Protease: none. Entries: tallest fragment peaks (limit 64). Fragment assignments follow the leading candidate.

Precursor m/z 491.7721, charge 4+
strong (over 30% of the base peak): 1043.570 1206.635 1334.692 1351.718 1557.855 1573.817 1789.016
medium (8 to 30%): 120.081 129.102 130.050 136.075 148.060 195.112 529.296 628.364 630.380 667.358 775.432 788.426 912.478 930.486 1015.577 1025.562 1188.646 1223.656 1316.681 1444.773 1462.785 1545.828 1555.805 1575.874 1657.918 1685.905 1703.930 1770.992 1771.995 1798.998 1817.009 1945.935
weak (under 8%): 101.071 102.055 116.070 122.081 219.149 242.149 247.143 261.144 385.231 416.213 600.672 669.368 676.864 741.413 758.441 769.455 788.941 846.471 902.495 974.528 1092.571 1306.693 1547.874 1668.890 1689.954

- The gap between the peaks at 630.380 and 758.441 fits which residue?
  The gap is 128.061, which matches glutamine (Q), residue mass 128.059.

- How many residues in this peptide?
  Number of residues: 16.

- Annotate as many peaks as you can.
  101.071 → Q immonium
102.055 → a1
120.081 → F immonium
130.050 → y1-H2O
136.075 → Y immonium
148.060 → y1
219.149 → int. VF-CO
242.149 → int. IQ
247.143 → int. VF
261.144 → y2
630.380 → y5
741.413 → y6-NH3
758.441 → y6
902.495 → a8
912.478 → b8-H2O
930.486 → b8
1015.577 → a9
1025.562 → b9-H2O
1043.570 → b9
1206.635 → b10
1306.693 → a11
1316.681 → b11-H2O
1334.692 → b11
1444.773 → b12-H2O
1462.785 → b12
1547.874 → a13
1557.855 → b13-H2O
1575.874 → b13
1685.905 → b14-H2O
1703.930 → b14
1789.016 → a15
1798.998 → b15-H2O
1817.009 → b15

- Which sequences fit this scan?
  EQRGGRVFIYQKIQLE 0.99

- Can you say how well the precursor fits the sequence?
  We calculate m/z 491.7733, so the error is -2.4 ppm.

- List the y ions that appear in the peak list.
  y1, y2, y5 and y6.

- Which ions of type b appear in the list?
  b8, b9, b10, b11, b12, b13, b14 and b15.

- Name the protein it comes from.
  Integrin alpha-L (ITGAL, P61625), residues 485 to 500 (other genes whose proteins hold it: 1).